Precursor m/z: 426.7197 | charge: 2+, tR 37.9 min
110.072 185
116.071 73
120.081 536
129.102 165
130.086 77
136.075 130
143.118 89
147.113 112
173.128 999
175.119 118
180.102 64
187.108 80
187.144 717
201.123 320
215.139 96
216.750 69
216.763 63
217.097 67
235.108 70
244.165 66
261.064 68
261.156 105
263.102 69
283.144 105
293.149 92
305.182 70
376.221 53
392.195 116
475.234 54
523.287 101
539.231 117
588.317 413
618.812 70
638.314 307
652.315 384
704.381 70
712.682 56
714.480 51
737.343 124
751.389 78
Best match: TVLM[+15.9949]MGGK
Confidence: high, 90%
Competing matches: TVLMM[+15.9949]GGK - very low, 5%
Formula: C35H65N9O11S2
Calculated monoisotopic mass: 851.4245 Da
Matched intensity: 46%
Bond coverage: 6 of 7
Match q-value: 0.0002
Protein's organism: Phaffia rhodozyma
Neutral mass: 851.425 Da
Order not fixed by the main ion series: none
Explained peaks, taking the likeliest candidate: 173.128 = a2 | 588.317 = y6-CH4SO | 652.315 = y6 | 201.123 = b2 | 129.102 = y1-H2O | 539.231 = y5 | 392.195 = y4 | 147.113 = y1 | 261.156 = y3 | 187.108 = y2-NH3 | 751.389 = y7 | 130.086 = y1-NH3 | 475.234 = y5-CH4SO

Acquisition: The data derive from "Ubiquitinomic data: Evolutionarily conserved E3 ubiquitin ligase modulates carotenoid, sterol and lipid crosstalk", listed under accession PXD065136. Sample organism: Phaffia rhodozyma. Protease: trypsin. The fragmentation method was HCD, and the measurements were made on Q Exactive HF-X.